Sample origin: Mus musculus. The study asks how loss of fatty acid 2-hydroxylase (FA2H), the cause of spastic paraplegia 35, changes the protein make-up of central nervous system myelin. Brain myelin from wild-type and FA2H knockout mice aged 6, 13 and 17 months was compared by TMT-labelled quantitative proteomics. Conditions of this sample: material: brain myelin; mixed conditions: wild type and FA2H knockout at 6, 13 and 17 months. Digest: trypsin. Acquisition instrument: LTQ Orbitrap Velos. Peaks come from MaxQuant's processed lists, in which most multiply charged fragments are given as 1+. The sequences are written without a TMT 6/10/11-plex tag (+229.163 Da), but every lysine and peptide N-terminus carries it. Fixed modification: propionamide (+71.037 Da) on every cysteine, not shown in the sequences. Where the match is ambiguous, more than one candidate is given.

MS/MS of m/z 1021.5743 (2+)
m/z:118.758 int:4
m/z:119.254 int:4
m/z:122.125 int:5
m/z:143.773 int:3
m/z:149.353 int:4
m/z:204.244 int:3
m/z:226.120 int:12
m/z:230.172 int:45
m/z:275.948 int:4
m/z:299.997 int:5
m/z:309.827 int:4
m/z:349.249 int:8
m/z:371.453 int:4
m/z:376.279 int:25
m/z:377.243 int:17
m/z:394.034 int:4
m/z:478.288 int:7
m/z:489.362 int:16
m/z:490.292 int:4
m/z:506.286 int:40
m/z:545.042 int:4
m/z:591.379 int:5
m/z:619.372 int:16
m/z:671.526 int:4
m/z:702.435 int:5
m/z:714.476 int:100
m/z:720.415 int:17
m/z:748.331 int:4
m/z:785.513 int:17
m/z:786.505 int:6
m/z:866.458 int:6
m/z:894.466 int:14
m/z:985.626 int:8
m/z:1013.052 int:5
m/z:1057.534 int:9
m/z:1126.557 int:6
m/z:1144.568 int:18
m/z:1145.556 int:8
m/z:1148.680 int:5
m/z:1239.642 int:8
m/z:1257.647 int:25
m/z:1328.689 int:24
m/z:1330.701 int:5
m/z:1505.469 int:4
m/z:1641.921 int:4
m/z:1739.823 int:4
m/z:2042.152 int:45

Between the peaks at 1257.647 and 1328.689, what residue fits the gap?
Gap of 71.042 observed, consistent with residue mass 71.037 for alanine (A).

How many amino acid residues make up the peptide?
13 residues long.

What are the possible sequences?
FELTCYSLAPQIK
Confidence in the match: 0.99

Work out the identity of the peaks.
376.279 = y1 +K, 489.362 = y2 +I, 714.476 = y4 +PQ, 785.513 = y5 +A, 985.626 = y7 +SL, 1148.680 = y8 +Y, 377.243 = b1 +F, 506.286 = b2 +E, 619.372 = b3 +L, 720.415 = b4 +T, 894.466 = b5 +C, 1057.534 = b6 +Y, 1144.568 = b7 +S, 1257.647 = b8 +L, 1328.689 = b9 +A, 1126.557 = b7-H2O, 1239.642 = b8-H2O, 349.249 = a1, 478.288 = a2, 591.379 = a3, 1013.052 = precursor-NH3²⁺, 2042.152 = precursor, 226.120 = PQ internal, 230.172 = tag ion

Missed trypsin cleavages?
No.

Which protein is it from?
Argininosuccinate synthase (Ass1, P16460), residues 128 to 140.

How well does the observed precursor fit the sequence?
We calculate m/z 1021.5735, so the error is +0.8 ppm.

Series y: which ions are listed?
y1, y2, y4, y5, y7 and y8.